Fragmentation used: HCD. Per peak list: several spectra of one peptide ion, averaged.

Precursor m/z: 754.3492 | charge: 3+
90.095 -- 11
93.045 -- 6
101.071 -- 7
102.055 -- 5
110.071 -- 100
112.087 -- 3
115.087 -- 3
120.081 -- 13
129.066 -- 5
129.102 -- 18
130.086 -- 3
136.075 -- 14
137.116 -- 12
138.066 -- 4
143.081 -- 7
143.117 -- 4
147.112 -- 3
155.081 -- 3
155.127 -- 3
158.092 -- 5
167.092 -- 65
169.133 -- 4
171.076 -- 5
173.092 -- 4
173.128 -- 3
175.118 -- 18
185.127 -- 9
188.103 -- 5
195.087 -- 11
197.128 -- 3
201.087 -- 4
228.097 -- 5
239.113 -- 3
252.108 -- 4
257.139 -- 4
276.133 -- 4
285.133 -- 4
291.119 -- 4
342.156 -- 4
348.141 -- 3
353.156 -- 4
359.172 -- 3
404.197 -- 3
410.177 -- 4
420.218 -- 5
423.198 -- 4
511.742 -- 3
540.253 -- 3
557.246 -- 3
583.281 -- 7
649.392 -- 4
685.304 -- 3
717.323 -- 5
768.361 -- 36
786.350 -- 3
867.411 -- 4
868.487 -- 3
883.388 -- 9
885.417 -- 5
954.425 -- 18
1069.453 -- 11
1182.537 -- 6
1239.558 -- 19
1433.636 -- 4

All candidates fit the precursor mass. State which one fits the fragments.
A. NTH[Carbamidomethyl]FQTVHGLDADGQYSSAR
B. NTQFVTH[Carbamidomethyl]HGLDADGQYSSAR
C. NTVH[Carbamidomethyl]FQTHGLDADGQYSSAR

A, namely NTH[Carbamidomethyl]FQTVHGLDADGQYSSAR.

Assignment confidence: fairly high, 90%
Other possibilities: [Carbamidomethyl]-NTHFQTVHGLDADGQYSSAR, very low, 5%
Assigned peaks (first sequence): 175.12 = y1, 420.22 = y4, 583.28 = y5, 768.36 = y7, 883.39 = y8, 954.43 = y9, 1069.45 = y10, 1182.54 = y11, 1239.56 = y12, 410.18 = b3, 557.25 = b4, 685.30 = b5, 786.35 = b6, 885.42 = b7, 511.74 = b8++, 540.25 = b9++, 158.09 = y1-NH3, 867.41 = b7-H2O, 188.10 = a2, 167.09 = HG-CO internal, 195.09 = HG internal, 276.13 = FQ internal, 342.16 = H[Carbamidomethyl]F internal, 423.20 = HGLD internal, 101.07 = immonium Q, 110.07 = immonium H, 112.09 = immonium R-NH3, 120.08 = immonium F, 136.08 = immonium Y